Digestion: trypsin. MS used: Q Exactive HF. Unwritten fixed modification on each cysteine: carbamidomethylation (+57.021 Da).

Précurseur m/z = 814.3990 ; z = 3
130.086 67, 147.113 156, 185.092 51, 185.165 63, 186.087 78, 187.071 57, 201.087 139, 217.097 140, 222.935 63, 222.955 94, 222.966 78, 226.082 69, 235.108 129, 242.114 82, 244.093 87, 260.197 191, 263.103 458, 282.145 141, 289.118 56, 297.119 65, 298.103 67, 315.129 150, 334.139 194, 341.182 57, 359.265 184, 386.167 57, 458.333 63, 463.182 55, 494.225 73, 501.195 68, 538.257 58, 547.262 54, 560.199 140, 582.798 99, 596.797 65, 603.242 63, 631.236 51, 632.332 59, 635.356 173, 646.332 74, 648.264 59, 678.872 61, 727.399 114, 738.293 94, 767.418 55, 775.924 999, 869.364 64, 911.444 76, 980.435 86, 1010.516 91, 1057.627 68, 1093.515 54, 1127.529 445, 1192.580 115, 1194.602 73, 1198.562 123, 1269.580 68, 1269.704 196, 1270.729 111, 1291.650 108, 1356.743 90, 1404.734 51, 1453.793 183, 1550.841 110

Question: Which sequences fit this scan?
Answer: FDAENAENPPSPDEDNKLVVIK, almost certain

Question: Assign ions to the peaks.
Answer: 130.086 = y1-NH3, 147.113 = y1, 185.092 = internal PS, 186.087 = internal NA, 187.071 = internal DA, 201.087 = internal AE, 226.082 = internal EN-H2O, 235.108 = a2, 244.093 = internal EN, 260.197 = y2, 263.103 = b2, 282.145 = internal PPS, 297.119 = internal AEN-H2O, 315.129 = internal AEN, 334.139 = b3, 359.265 = y3, 386.167 = internal AENA, 458.333 = y4, 463.182 = b4, 494.225 = internal PPSPD, 560.199 = b5-NH3, 631.236 = b6-NH3, 635.356 = y11^2+, 648.264 = b6, 678.872 = y12^2+, 727.399 = y13^2+, 767.418 = y14-NH3^2+, 775.924 = y14^2+, 1057.627 = y9, 1269.704 = y11, 1356.743 = y12, 1453.793 = y13, 1550.841 = y14

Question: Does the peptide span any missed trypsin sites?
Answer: Yes, 1; the enzyme did not cut after K17.

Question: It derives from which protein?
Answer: Superoxide dismutase (KK1_023133, A0A151T157), residues 163 to 184.

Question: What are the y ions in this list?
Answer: y1, y2, y3, y4, y9, y11, y12, y13 and y14.